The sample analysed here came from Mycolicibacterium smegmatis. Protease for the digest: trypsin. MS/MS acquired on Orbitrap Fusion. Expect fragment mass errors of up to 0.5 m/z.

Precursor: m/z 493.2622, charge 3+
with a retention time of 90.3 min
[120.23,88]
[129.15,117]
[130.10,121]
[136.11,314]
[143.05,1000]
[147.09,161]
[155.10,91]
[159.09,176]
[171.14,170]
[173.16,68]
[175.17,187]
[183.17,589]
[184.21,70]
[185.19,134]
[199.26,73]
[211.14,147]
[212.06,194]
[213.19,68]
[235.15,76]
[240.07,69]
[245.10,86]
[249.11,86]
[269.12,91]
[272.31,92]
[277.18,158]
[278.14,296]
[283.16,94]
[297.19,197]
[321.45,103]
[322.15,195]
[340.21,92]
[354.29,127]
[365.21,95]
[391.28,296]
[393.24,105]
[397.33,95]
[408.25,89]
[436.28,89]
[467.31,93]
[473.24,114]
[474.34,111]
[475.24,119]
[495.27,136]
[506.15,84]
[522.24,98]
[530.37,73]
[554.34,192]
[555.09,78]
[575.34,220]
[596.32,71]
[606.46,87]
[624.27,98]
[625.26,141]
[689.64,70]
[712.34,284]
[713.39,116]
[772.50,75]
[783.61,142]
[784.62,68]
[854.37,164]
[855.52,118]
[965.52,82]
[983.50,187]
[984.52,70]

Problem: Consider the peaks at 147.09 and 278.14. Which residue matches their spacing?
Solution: Between the peaks lies a gap of 131.05, matching methionine (M), for which the residue mass is 131.04.

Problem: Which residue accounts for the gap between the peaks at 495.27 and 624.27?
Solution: For a gap of 129.00, the match is glutamate (E), with residue mass 129.04.

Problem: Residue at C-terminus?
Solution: K, lysine.

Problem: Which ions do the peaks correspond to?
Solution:
| m/z | ion |
|---|---|
| 147.09 | y1 |
| 278.14 | y2 |
| 391.28 | y3 |
| 554.34 | y4 |
| 625.26 | y5 |
| 712.34 | y6 |
| 854.37 | y8 |
| 983.50 | y9 |
| 171.14 | b2 |
| 495.27 | b6 |
| 624.27 | b7 |
| 130.10 | y1-NH3 |
| 143.05 | a2 |
| 467.31 | a6 |
| 596.32 | a7 |
| 136.11 | imm Y |
| 713.39 | y6 isotope |
| 984.52 | y9 isotope |

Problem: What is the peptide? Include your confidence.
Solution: GIGGPIEAASAYLMK
Match confidence: firm, 99%

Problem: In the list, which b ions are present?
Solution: b2, b6 and b7.